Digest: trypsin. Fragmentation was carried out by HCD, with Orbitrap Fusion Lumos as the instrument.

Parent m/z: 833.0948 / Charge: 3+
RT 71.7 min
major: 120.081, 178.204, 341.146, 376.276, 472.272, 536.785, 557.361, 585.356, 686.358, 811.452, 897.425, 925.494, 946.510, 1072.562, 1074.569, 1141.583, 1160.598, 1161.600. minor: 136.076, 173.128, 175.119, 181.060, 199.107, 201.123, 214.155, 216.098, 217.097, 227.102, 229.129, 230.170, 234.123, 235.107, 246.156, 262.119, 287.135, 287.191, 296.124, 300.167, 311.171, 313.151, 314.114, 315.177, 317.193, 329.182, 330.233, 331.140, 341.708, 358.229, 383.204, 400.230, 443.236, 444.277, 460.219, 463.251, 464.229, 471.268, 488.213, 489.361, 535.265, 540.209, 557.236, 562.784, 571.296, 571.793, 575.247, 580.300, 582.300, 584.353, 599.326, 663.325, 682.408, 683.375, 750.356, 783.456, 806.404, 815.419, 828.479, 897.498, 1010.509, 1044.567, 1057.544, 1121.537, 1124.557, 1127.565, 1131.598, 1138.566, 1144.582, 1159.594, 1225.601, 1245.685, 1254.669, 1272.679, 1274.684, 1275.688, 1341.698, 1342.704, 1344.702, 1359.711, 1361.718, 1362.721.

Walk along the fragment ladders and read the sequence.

Since the precursor at m/z 833.0948 has charge 3+, its neutral mass is 2496.263 Da.

y-ion series, C-terminus onward, starting at 19.018 (water plus a proton):
y1 175.119: +156.101 = R
y2 246.156: +71.037 = A
y3 317.193: +71.037 = A
y4 464.229: +147.036 = M(+15.99)
y5 535.265: +71.036 = A
y6 663.325: +128.060 = Q
y7 750.356: +87.031 = S
y8 897.425: +147.069 = F
y9 1010.509: +113.084 = L/I
y10 1138.566: +128.057 = Q
y11 1225.601: +87.035 = S
Delta mass, final y ion to intact peptide (MH+): 1271.67 = unidentified residues

For the b series, read from the N-terminus and start from a proton (1.007):
b1 287.191: +286.184 = G with the terminal +229.16
b2 358.229: +71.038 = A
b3 472.272: +114.043 = N
b4 585.356: +113.084 = L/I
b5 682.408: +97.052 = P
b6 811.452: +129.044 = E
b7 925.494: +114.042 = N
b8 1072.562: +147.068 = F
b9 1159.594: +87.032 = S
b10 1272.679: +113.085 = L/I
b11 1359.711: +87.032 = S

The peptide [+229.1629]-GANLPENFSISQIFSQAM[+15.9949]AAR is the match, with a theoretical mass of 2496.263 Da. The masses do not tell L from I, so that choice is not read from the ladders.

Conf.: 99%
Ions assigned: 120.081: imm(F); 173.128: int. SI-CO; 175.119: y1; 199.107: int. PE-CO; 201.123: int. SI; 216.098: int. SQ; 217.097: int. FS-H2O; 227.102: int. PE; 229.129: y2-NH3; 230.170: whole tag; 234.123: int. NF-CO; 235.107: int. FS; 246.156: y2; 262.119: int. NF; 287.135: int. SQA; 287.191: b1; 300.167: y3-NH3; 311.171: int. ISQ-H2O; 317.193: y3; 329.182: int. ISQ; 330.233: a2; 341.146: int. PEN; 358.229: b2; 400.230: y4-CH4SO; 444.277: a3; 464.229: y4; 471.268: y5-CH4SO; 472.272: b3; 488.213: int. PENF; 535.265: y5; 557.361: a4; 575.247: int. PENFS; 585.356: b4; 599.326: y6-CH4SO; 663.325: y6; 682.408: b5; 686.358: y7-CH4SO; 750.356: y7; 783.456: a6; 811.452: b6; 897.425: y8; 897.498: a7; 925.494: b7; 946.510: y9-CH4SO; 1010.509: y9; 1044.567: a8; 1072.562: b8; 1074.569: y10-CH4SO; 1121.537: y10-NH3; 1131.598: a9; 1138.566: y10; 1141.583: b9-H2O; 1159.594: b9; 1160.598: b9 iso1; 1161.600: y11-CH4SO; 1225.601: y11; 1254.669: b10-H2O; 1272.679: b10; 1274.684: y12-CH4SO; 1275.688: y12-CH4SO iso1; 1341.698: b11-H2O; 1342.704: b11-H2O iso1; 1359.711: b11; 1361.718: y13-CH4SO